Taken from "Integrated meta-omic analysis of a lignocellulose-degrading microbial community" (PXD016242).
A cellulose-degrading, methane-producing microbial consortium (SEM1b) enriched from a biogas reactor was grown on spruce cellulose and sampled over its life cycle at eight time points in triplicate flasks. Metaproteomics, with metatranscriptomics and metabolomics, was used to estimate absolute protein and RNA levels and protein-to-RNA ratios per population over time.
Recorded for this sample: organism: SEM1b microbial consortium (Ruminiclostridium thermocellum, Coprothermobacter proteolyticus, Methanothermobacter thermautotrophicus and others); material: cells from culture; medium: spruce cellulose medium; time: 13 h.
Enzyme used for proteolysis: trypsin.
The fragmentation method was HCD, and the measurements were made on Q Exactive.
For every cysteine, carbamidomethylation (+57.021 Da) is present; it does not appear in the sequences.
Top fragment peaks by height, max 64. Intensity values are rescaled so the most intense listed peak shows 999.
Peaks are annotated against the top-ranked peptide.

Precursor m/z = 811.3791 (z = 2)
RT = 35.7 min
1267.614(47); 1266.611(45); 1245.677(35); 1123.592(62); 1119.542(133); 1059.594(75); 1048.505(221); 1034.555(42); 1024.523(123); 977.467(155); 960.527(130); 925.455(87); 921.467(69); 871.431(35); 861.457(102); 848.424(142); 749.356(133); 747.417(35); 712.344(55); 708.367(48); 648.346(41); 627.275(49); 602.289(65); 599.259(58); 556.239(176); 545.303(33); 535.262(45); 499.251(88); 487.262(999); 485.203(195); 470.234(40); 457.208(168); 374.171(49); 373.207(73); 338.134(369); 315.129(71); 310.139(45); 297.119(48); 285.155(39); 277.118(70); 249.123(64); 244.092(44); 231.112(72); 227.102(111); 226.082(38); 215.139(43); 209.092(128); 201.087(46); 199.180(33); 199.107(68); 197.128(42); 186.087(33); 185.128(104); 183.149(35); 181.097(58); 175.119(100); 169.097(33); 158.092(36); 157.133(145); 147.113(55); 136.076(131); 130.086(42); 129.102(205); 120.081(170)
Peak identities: y1 +R (175.12); y5 (487.26); y6 +D (602.29); y7 +F (749.36); y8 +V (848.42); y9 +E (977.47); y10 +A (1048.51); y11 +A (1119.54); y12 +F (1266.61); b2 +EP (227.10); y1-NH3 (158.09); y5-NH3 (470.23); b2-H2O (209.09); b3-H2O (338.13); b4-H2O (485.20); b5-H2O (556.24); b6-H2O (627.28); a2 (199.11); internal-PA (169.10); internal-AE (201.09); internal-EF-CO (249.12); internal-EF (277.12); internal-PEF (374.17); imm. F (120.08); y12 13C (1267.61)
Candidate sequences: {"EPEFAAEVFDPASGR": "99%"}
Modifications: none
Calculated mass: 1620.7420 Da
Error: +1.0 ppm
Matched intensity: 58%
Bonds covered: 10 of 14
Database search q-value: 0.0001
Protein: Aldose 1-epimerase (mro, L7VMZ9)
Species: Thermoclostridium stercorarium
Observed mass: 1620.744 Da
Residues the ladder does not order: E1-P2, P11-G14
Probably co-isolated: AIENAVVNVLGM(ox)GYR, charge 2, m/z 811.42; its peaks: b2 (185.13); b5 (499.25); y5 (599.26); y6 (712.34); y8 (925.46); y9 (1024.52); y10 (1123.59)